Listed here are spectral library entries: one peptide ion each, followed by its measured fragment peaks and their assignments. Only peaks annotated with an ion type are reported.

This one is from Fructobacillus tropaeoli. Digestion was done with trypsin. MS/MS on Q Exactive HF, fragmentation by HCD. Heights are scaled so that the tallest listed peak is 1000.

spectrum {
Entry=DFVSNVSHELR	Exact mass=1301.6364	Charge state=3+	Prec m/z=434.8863
60.045 | 86 = imm S
72.081 | 776 = imm V
86.097 | 492 = imm L/I
87.056 | 134 = imm N
88.040 | 70 = a1
110.071 | 82 = imm H
120.081 | 435 = imm F
159.113 | 56 = int. VS-CO
175.119 | 100 = y1
186.124 | 77 = int. NV-CO
187.108 | 52 = int. VS
202.082 | 243 = int. SN
214.119 | 26 = int. NV
225.097 | 21 = int. SH
235.107 | 1000 = a2
245.093 | 37 = b2-H2O
263.102 | 171 = b2
277.657 | 25 = y4++
283.140 | 39 = int. VSN-H2O
288.202 | 118 = y2
301.150 | 83 = int. VSN
321.171 | 30 = y5++
370.706 | 25 = y6++
417.245 | 68 = y3
427.727 | 37 = y7++
471.243 | 81 = y8++
554.303 | 92 = y4
641.336 | 222 = y5
740.400 | 33 = y6
}
Est. probability: 0.99

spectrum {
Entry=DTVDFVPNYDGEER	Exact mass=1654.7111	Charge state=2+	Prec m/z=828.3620
70.066 | 148 = imm P
72.081 | 1000 = imm V
74.060 | 101 = imm T
120.081 | 992 = imm F
175.118 | 282 = y1
189.086 | 247 = a2
199.070 | 251 = b2-H2O
215.103 | 125 = int. VD
217.082 | 678 = b2
235.107 | 171 = int. DF-CO
263.101 | 404 = int. DF
298.140 | 544 = b3-H2O
304.161 | 215 = y2
316.150 | 207 = b3
362.171 | 457 = int. VDF
413.166 | 216 = b4-H2O
431.177 | 714 = b4
490.222 | 402 = y4
560.233 | 269 = b5-H2O
578.249 | 222 = b5
605.247 | 129 = y5
}
Est. probability: 0.99

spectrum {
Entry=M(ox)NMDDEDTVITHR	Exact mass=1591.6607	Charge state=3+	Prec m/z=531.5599
72.081 | 1000 = imm V
74.061 | 412 = imm T
84.045 | 93 = imm E-H2O
86.097 | 715 = imm L/I
87.056 | 24 = imm N
88.040 | 139 = imm D
102.055 | 133 = imm E
104.053 | 129 = imm M
110.072 | 71 = imm H
173.128 | 74 = int. TV-CO
175.119 | 321 = y1
197.128 | 36 = int. IT-H2O
198.087 | 56 = b2-CH4SO
201.122 | 39 = int. TV
215.139 | 66 = int. IT
239.113 | 25 = int. TH
245.055 | 24 = b2-NH3
245.079 | 28 = int. DE
262.086 | 147 = b2
295.150 | 33 = y2-NH3
312.178 | 140 = y2
360.102 | 24 = int. DDE
393.125 | 66 = b3
396.198 | 29 = y3-NH3
413.225 | 550 = y3
508.153 | 27 = b4
509.284 | 31 = y4-NH3
526.309 | 640 = y4
623.174 | 28 = b5
625.379 | 124 = y5
}
Est. probability: 0.98